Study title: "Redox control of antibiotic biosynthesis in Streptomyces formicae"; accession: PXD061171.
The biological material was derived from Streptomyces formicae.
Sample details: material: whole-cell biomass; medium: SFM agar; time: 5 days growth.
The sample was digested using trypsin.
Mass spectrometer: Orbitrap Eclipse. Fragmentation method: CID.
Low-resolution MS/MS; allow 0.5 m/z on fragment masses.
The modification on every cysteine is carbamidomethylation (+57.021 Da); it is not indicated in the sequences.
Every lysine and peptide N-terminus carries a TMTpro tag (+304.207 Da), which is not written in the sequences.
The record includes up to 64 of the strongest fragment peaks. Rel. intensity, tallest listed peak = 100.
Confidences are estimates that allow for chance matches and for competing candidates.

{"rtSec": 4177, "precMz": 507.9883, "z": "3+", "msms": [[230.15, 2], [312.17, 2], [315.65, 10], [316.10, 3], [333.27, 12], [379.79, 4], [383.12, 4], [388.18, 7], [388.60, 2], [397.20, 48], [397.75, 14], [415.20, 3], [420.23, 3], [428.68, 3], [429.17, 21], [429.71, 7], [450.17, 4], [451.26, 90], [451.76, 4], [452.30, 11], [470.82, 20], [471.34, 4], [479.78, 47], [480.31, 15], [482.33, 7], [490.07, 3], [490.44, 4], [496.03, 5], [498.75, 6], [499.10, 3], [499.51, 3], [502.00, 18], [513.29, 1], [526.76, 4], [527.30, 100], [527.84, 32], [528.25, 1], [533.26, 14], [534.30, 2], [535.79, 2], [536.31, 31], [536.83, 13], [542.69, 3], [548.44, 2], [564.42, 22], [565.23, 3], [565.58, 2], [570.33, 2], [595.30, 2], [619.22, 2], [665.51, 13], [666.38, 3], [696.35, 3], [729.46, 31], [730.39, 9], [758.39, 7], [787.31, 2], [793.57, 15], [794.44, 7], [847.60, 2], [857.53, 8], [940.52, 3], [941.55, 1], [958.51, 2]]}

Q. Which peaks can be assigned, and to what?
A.
333.27 y3(2+)
379.79 b5(2+)
420.23 b6-H2O(2+)
429.17 b6(2+)
451.26 y1
470.82 b7-H2O(2+)
479.78 b7(2+)
502.00 prec-H2O(3+)
527.30 b8-H2O(2+)
536.31 b8(2+)
564.42 y2
565.23 y2 iso1
665.51 y3
666.38 y3 iso1
758.39 b5
857.53 b6
940.52 b7-H2O
941.55 b7-H2O iso1

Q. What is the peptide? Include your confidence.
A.
- IPAGDVTIK (prob. 98%)

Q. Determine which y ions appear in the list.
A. y1, y2 and y3.

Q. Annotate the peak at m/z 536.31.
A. The peak at m/z 536.31 is the ion b8(2+), which here means the first 8 residues (IPAGDVTI), charge 2+.